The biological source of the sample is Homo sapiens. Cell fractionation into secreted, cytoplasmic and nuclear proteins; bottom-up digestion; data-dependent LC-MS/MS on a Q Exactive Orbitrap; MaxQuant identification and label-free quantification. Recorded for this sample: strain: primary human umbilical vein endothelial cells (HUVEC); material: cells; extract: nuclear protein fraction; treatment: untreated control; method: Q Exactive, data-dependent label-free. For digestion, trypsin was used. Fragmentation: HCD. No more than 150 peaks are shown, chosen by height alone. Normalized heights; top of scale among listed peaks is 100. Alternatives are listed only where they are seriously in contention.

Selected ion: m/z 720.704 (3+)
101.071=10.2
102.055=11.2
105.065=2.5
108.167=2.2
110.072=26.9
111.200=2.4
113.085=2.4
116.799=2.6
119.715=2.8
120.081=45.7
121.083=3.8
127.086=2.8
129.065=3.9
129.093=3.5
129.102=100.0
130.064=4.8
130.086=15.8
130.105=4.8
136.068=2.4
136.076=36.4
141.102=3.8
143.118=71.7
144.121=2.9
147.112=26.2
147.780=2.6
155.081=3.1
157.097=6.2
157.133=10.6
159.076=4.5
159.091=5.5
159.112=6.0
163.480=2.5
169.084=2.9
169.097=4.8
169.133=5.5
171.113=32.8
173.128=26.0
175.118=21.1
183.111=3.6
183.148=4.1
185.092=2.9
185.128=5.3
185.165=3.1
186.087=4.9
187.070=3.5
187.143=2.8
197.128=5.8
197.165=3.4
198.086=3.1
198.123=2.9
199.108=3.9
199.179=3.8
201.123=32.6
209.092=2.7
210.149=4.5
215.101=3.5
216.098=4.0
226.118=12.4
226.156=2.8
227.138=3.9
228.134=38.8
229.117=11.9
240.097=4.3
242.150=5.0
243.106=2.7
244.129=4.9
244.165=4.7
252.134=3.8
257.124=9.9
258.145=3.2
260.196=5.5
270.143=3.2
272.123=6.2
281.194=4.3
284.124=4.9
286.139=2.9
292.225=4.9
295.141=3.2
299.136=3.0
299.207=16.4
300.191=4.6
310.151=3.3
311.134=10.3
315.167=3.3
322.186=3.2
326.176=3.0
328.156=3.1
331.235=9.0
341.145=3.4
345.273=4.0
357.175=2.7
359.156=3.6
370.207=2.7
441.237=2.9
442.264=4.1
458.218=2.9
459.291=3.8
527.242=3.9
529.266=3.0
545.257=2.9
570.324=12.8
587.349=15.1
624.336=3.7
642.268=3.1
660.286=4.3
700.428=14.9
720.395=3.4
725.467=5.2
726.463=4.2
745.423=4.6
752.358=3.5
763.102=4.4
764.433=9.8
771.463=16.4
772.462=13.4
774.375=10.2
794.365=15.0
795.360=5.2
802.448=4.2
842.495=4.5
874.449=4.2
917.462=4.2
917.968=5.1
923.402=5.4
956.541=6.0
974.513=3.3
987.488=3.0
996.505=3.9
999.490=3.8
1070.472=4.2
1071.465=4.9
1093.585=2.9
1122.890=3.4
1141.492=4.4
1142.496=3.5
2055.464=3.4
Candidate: GLGVDSVDKDAM(+15.99)NAAIQQAIK
Confidence in the match: 99%
Alternative assignments: none close
Modified residues: oxidation on M12 | Molecular formula: C90H154N26O33S | Calculated mass: 2159.0892 Da | Intensity explained: 41% | Bonds covered: 13 of 20 | Protein match: Cytoplasmic 60S subunit biogenesis factor ZNF622 (ZNF622, Q969S3) | Position in protein: 117-137 | Organism: Homo sapiens
Assigned peaks:
101.07,immonium Q
129.10,y1-H2O+
130.09,y1-NH3+
130.11,y1-H2O+ 13C
143.12,a2+
144.12,a2+ 13C
147.11,y1+
171.11,b2+
228.13,b3+
257.12,internal NAA
260.20,y2+
272.12,internal GVD
315.17,internal KDA
331.24,y3+
359.16,internal DKD
370.21,internal IQQ
442.26,y4-NH3+
459.29,y4+
529.27,b6+
570.32,y5-NH3+
587.35,y5+
700.43,y6+
771.46,y7+
772.46,y7+ 13C
842.50,y8+
917.46,y17++
917.97,y17++ 13C
956.54,y9+